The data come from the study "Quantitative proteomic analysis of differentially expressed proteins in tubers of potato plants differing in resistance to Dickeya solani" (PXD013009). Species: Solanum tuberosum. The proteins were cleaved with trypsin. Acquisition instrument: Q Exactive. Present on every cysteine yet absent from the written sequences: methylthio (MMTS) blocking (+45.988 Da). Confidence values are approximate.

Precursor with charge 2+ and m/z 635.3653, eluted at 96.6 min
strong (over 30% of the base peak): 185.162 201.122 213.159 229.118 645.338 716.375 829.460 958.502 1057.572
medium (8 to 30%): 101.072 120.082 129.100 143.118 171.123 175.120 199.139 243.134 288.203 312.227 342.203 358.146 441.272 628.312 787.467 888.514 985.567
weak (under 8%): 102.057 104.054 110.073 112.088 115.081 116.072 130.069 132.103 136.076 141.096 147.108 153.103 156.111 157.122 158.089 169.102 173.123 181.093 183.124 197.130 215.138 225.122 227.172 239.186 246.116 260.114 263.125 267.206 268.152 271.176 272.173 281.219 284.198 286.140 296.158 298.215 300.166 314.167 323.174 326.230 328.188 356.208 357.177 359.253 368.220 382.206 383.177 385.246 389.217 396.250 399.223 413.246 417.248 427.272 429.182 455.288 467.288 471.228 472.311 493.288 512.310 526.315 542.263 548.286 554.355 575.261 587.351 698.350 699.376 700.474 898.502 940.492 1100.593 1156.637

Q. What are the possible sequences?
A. {"LVVELAPMEIR": "near certain, 99%"}

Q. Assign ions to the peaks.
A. 104.054: imm(M), 112.088: imm(R-NH3), 175.120: y1, 185.162: a2, 201.122: int(VE-CO), 213.159: b2, 215.138: int(EL-CO), 225.122: int(EL-H2O), 229.118: int(VE), 243.134: int(EL), 271.176: y2-NH3, 288.203: y2, 312.227: b3, 314.167: y5-H2O++, 323.174: y5++, 328.188: int(VVE), 342.203: int(VEL), 358.146: int(PME), 417.248: y3, 429.182: int(APME), 441.272: b4, 471.228: int(PMEI), 548.286: y4, 554.355: b5, 628.312: y5-NH3, 645.338: y5, 716.375: y6, 829.460: y7, 940.492: y8-H2O, 958.502: y8, 1057.572: y9, 1156.637: y10

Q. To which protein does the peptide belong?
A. Alpha-mannosidase (KY290_030217, A0ABQ7UR18), residues 998 to 1008.